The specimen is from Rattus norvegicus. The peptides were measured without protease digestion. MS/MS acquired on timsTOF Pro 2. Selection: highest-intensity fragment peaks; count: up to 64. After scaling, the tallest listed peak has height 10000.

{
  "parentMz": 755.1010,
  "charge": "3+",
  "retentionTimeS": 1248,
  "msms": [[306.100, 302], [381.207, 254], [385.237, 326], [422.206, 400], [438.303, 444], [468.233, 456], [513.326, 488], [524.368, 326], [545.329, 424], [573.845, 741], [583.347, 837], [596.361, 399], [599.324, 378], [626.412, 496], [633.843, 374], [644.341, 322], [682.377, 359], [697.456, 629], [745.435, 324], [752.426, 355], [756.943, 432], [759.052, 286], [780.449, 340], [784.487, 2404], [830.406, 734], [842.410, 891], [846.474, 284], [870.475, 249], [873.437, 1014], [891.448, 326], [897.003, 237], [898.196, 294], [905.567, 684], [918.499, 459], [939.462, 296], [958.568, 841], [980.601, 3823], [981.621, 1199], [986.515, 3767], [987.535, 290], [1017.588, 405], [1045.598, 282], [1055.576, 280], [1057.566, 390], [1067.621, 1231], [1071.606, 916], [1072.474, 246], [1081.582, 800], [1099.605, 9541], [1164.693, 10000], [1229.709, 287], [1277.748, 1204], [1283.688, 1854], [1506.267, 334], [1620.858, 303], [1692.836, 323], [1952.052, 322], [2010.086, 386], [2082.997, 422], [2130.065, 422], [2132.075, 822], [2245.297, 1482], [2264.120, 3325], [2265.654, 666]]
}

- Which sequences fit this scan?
  TGATTGRDLLLPSPVSALKPLVG 0.99

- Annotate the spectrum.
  {"385.237": "y4", "513.326": "y5 +K", "626.412": "y6 +L", "697.456": "y7 +A", "784.487": "y8 +S", "980.601": "y10 +PV", "1067.621": "y11 +S", "1164.693": "y12 +P", "1277.748": "y13 +L", "1017.588": "y20++", "873.437": "b9", "986.515": "b10 +L", "1099.605": "b11 +L", "1283.688": "b13 +PS", "573.845": "y12-H2O++", "958.568": "y19-NH3++", "1081.582": "b11-H2O", "633.843": "b13-NH3++", "682.377": "b14-NH3++", "1620.858": "b17-NH3", "1071.606": "a11", "381.207": "PSPV internal", "438.303": "KPLV internal", "468.233": "PSPVS internal", "596.361": "PVSALK internal", "981.621": "y10 iso1", "987.535": "b10 iso1"}

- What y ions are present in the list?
  y4, y5, y6, y7, y8, y10, y11, y12, y13 and y20.

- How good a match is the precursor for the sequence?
  The error is -6.0 ppm, given a calculated m/z of 755.1055.

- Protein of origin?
  SH3 and multiple ankyrin repeat domains protein 3 (Shank3, Q9JLU4), residues 1062 to 1084 (other genes whose proteins hold it: 1).

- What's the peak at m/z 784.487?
  Ion y8 is the peak at m/z 784.487: the last 8 residues (SALKPLVG), charge 1+.